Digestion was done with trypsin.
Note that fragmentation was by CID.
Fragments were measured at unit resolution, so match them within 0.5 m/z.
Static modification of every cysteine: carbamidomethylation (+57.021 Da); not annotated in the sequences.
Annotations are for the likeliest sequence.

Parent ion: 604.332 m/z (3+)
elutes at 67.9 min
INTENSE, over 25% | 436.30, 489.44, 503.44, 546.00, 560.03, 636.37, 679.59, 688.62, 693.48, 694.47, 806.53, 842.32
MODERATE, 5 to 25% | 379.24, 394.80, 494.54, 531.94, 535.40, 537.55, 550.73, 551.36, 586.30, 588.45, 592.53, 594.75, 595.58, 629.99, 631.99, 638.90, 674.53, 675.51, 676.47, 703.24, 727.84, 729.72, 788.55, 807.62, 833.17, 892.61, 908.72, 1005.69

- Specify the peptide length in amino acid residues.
  It contains 17 residues.

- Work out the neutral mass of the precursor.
  A neutral mass of 1809.974 Da follows from (m/z − 1.00728) × 3.

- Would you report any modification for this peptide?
  Modifications to report: none.

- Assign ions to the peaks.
  379.24 [y3 +GFR]; 436.30 [y4 +G]; 535.40 [y5 +V]; 636.37 [y6 +T]; 693.48 [y7 +G]; 592.53 [y11++]; 842.32 [y16++]; 892.61 [b8]; 1005.69 [b9 +I]; 503.44 [b9++]; 560.03 [b10++ +L]; 588.45 [b11++ +G]; 638.90 [b12++ +T]; 688.62 [b13++ +V]; 675.51 [y7-H2O]; 788.55 [y8-H2O]; 394.80 [y8-H2O++]; 833.17 [y16-H2O++]; 494.54 [b9-H2O++]; 629.99 [b12-H2O++]; 679.59 [b13-H2O++]; 806.53 [y8 or y15++]; 694.47 [y7 M+1]

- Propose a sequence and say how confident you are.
  KAANKDTYILGTVGGFR (almost certain, 99%)